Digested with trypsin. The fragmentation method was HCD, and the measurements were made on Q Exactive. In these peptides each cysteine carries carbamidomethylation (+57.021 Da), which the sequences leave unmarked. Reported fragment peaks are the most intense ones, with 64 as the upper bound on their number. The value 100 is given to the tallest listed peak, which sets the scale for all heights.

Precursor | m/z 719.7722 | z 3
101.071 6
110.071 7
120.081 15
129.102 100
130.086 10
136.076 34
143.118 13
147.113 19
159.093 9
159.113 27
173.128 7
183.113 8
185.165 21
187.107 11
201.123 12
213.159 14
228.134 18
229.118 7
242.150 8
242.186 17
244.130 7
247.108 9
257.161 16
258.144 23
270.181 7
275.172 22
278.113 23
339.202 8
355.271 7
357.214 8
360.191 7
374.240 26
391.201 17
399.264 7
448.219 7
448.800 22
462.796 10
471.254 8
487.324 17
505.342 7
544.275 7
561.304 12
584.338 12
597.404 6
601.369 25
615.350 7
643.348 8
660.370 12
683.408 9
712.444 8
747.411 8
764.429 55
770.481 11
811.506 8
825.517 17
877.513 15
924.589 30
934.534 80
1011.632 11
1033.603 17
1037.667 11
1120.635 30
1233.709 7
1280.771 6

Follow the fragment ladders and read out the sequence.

From precursor m/z 719.7722 and charge 3+, the neutral mass comes to 2156.295 Da.

y-ion series, C-terminus onward, starting at 19.018 (water plus a proton):
y1 147.113: +128.095 = K
y2 275.172: +128.059 = Q
y3 374.240: +99.068 = V
y4 487.324: +113.084 = L/I
y5 601.369: +114.045 = N
y6 764.429: +163.060 = Y
y7 877.513: +113.084 = L/I
y8 934.534: +57.021 = G
y9 1033.603: +99.069 = V
y10 1120.635: +87.032 = S
y11 1233.709: +113.074 = L/I
Step from the final y ion to the whole peptide (MH+): 923.59 = a gap that this step does not resolve

Here is the b series, read from the N-terminus and starting from a proton (1.007):
b2 242.186: +241.179 = a gap consistent with K + L/I
b3 355.271: +113.085 = L/I
b5 597.404: +242.133 = a gap consistent with E + L/I, or K + N
b6 712.444: +115.040 = D
b7 825.517: +113.073 = L/I
b8 924.589: +99.072 = V
b9 1037.667: +113.078 = L/I

Sequence with mass gaps: (241.179 Da)L(242.133 Da)DLVLSVGLYNLVQK. L = Leu or Ile.

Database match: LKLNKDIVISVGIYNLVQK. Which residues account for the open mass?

Gap 241.179 -> LK (241.179)
Gap 242.133 -> NK (242.138)
Total: 2156.293 Da calculated, 2156.295 Da from the precursor.

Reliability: confident, 99%
Fragment ions: 101.07: immonium Q, 129.10: y1-H2O, 130.09: y1-NH3, 136.08: immonium Y, 147.11: y1, 159.11: internal SV-CO, 173.13: internal IS-CO, 183.11: internal IS-H2O, 185.17: internal IV-CO, 187.11: internal SV, 201.12: internal IS, 213.16: internal IV, 228.13: internal LN, 229.12: internal DI, 242.19: b2, 244.13: internal KD, 257.16: y2-H2O, 258.14: y2-NH3, 270.18: internal VGI, 275.17: y2, 278.11: internal YN, 355.27: b3, 357.21: y3-NH3, 374.24: y3, 448.22: internal GIYN, 462.80: b8^2+, 471.25: internal LNKD, 487.32: y4, 584.34: y5-NH3, 597.40: b5, 601.37: y5, 712.44: b6, 747.41: y6-NH3, 764.43: y6, 825.52: b7, 877.51: y7, 924.59: b8, 934.53: y8, 1033.60: y9, 1037.67: b9, 1120.64: y10, 1233.71: y11